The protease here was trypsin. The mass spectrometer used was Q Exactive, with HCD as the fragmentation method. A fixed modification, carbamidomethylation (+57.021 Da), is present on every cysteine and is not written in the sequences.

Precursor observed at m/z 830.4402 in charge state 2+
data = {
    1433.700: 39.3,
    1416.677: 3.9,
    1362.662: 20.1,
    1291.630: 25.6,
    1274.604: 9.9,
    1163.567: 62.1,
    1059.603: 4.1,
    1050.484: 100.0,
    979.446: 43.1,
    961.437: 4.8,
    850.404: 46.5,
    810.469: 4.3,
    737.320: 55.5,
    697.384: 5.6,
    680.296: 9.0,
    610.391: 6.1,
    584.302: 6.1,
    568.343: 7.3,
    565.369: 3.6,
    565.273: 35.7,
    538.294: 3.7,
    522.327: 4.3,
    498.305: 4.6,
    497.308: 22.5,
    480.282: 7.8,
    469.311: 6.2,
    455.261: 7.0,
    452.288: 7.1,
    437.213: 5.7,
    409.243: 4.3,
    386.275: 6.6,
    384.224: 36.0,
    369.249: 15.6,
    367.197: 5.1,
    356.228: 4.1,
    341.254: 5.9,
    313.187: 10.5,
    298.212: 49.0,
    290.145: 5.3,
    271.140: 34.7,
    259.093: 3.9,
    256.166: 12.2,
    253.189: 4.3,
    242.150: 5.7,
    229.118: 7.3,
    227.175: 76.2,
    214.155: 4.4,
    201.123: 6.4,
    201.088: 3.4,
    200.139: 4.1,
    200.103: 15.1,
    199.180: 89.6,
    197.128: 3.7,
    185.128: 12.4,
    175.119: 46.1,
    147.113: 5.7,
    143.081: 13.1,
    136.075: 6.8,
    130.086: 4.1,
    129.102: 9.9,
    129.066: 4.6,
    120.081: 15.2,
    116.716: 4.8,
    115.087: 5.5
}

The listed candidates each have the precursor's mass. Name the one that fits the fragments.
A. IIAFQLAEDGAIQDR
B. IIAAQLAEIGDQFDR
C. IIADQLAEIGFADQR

Answer: B

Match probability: 0.99
Fragment annotation: y1 = 175.119, y2 = 290.145, y3 = 437.213, y4 = 565.273, y5 = 680.296, y6 = 737.320, y7 = 850.404, y8 = 979.446, y9 = 1050.484, y10 = 1163.567, y11 = 1291.630, y12 = 1362.662, y13 = 1433.700, b2 = 227.175, b3 = 298.212, b4 = 369.249, b5 = 497.308, b6 = 610.391, b8 = 810.469, y8-H2O = 961.437, y11-NH3 = 1274.604, y13-NH3 = 1416.677, b5-NH3 = 480.282, a2 = 199.180, a4 = 341.254, a5 = 469.311, internal-AA-CO = 115.087, internal-AA = 143.081, internal-IA = 185.128, internal-AQ = 200.103, internal-AE = 201.088, internal-QL-CO = 214.155, internal-QL = 242.150, internal-IAA = 256.166, internal-AAQ = 271.140, internal-AQL = 313.187, internal-IAAQ = 384.224, imm F = 120.081